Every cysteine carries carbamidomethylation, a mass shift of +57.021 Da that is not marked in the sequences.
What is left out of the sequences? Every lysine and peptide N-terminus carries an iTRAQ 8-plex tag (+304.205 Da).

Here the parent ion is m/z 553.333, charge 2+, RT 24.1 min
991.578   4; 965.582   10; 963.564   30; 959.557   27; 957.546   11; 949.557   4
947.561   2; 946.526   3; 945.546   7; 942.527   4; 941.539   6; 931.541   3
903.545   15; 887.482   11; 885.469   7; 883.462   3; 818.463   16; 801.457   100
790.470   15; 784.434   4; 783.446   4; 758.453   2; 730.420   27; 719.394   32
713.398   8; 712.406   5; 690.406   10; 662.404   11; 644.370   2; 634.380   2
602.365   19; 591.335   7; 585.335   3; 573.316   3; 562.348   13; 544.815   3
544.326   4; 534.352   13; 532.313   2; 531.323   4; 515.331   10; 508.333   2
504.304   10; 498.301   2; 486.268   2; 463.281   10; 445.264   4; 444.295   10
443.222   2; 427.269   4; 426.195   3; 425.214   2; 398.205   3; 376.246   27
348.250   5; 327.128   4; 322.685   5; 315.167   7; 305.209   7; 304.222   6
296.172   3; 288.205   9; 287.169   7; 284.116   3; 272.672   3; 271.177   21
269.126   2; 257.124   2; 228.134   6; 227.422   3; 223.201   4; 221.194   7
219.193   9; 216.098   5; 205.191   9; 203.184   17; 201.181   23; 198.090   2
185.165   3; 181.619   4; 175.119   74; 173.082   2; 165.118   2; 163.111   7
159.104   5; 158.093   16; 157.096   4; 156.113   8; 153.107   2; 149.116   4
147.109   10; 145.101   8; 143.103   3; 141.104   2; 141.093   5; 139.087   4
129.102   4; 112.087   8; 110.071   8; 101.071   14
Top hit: AQSAGVIR
Match probability: 99%
Chemical formula: C40[13C]7H84N15[15N]O14
Matched intensity: 41%
Bonds covered: 7 of 7
Precursor neutral mass: 1104.651 Da
Peaks accounted for: 101.071 is immonium Q, 112.087 is immonium R-NH3, 158.093 is y1-NH3, 175.119 is y1, 216.098 is internal SAG, 228.134 is internal AGV, 271.177 is y2-NH3, 288.205 is y2, 305.209 is intact tag, 315.167 is internal SAGV, 348.250 is a1, 376.246 is b1, 427.269 is y4-NH3, 444.295 is y4, 498.301 is y5-NH3, 504.304 is b2, 515.331 is y5, 544.326 is p-H2O++, 544.815 is p-NH3++, 585.335 is y6-NH3, 591.335 is b3, 602.365 is y6, 644.370 is b4-H2O, 712.406 is y7-H2O, 713.398 is y7-NH3, 719.394 is b5, 730.420 is y7, 790.470 is a6, 818.463 is b6, 931.541 is b7

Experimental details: The specimen is from Capra hircus. The proteins were cleaved with trypsin. The peptides were measured on Q Exactive HF.